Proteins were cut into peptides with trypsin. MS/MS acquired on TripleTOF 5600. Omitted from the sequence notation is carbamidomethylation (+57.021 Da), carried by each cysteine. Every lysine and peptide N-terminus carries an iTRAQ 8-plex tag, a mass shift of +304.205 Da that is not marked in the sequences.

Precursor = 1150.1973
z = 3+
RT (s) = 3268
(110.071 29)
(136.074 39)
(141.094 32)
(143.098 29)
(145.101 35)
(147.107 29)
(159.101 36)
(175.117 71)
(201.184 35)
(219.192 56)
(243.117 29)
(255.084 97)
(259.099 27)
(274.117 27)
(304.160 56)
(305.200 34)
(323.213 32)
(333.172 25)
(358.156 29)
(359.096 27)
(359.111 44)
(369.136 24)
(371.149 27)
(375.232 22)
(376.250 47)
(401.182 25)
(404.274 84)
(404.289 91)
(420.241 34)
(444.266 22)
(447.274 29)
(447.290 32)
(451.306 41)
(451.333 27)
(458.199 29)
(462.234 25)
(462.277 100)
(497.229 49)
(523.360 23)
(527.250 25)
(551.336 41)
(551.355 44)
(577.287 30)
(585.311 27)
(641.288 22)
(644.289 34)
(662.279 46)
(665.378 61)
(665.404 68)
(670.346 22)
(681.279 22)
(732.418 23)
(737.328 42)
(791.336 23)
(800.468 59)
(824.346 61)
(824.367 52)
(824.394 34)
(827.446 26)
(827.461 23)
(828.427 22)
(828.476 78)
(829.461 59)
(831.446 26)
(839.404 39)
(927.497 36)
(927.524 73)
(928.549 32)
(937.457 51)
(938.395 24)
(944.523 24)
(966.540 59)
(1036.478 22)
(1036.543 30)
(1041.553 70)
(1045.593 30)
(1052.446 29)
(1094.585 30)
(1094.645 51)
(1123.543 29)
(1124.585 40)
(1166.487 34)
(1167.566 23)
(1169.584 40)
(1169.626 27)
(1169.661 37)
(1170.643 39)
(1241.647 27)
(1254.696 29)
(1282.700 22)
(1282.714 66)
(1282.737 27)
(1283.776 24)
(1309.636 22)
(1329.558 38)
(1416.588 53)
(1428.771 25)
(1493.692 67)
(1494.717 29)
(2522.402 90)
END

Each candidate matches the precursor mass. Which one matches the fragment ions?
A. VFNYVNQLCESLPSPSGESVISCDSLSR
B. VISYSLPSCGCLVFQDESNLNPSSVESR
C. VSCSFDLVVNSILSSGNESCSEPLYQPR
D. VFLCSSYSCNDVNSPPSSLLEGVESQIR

A, i.e. VFNYVNQLCESLPSPSGESVISCDSLSR.

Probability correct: 0.99
Identified fragments:
ion	m/z
y1	175.12
y3	375.23
y5	577.29
y6	737.33
y7	824.37
y8	937.46
y10	1123.54
y14	1493.69
y16 2+	839.40
b1	404.27
b2	551.36
b3	665.40
b5	927.52
b6	1041.55
b7	1169.63
b8	1282.71
a2	523.36
imm Y	136.07